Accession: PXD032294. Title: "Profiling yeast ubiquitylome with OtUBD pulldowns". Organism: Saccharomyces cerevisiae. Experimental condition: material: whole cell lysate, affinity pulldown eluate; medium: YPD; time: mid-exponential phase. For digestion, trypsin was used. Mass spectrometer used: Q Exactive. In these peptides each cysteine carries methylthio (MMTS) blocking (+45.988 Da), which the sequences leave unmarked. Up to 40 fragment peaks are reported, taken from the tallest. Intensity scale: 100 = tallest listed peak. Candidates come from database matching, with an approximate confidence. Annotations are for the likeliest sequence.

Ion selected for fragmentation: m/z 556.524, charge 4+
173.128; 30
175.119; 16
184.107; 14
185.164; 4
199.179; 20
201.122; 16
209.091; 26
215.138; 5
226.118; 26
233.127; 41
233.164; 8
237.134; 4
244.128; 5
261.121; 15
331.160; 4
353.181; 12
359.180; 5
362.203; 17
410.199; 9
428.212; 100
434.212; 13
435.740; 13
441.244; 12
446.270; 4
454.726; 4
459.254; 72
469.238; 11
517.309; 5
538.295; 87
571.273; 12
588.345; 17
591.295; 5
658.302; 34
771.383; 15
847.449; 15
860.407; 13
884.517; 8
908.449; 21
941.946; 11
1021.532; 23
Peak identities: 175.119 [y1], 434.212 [y3], 571.273 [y4], 658.302 [y5], 771.383 [y6], 908.449 [y7], 454.726 [y7 2+], 1021.532 [y8], 860.407 [y14 2+], 941.946 [y15 2+], 244.128 [b2], 359.180 [y2-H2O], 226.118 [b2-H2O]
Leading candidate: DKPYFDAEHVIHISHGW[Oxidation]R (favoured)
Observed mass: 2222.067 Da